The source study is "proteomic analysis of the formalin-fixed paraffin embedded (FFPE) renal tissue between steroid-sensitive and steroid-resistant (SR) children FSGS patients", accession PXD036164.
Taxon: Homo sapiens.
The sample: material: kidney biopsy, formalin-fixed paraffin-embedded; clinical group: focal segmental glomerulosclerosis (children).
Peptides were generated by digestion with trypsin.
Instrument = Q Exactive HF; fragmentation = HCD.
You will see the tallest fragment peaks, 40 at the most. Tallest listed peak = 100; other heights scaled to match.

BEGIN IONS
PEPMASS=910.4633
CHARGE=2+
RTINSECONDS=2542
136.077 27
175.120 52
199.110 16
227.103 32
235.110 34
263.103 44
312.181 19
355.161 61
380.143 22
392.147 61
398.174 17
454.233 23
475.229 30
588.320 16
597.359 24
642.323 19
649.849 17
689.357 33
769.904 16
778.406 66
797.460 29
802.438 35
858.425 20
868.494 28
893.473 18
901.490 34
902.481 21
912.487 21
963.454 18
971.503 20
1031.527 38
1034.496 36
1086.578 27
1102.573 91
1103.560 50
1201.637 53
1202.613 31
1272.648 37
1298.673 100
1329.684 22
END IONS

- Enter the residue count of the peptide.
  Length: 16 residues.

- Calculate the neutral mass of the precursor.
  M = (m/z − 1.00728) × 2 = 1818.912 Da.

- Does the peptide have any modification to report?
  Yes - dioxidation on M8.

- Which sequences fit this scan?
  * YTPEQVAM[+31.9898]ATVTALHR | fairly high

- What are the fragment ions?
  1102.57 [y10], 778.41 [y14++], 355.16 [PEQ internal], 1201.64 [y11], 175.12 [y1], 1031.53 [y9], 797.46 [y7], 868.49 [y8], 136.08 [Imm-Y], 454.23 [PEQV internal], 1329.68 [y12], 312.18 [y2]

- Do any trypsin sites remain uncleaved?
  It has none.

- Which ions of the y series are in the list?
  y1, y2, y7, y8, y9, y10, y11, y12 and y14.

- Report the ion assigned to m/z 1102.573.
  The signal at m/z 1102.573 is annotated y10: the last 10 residues (AMATVTALHR), charge 1+.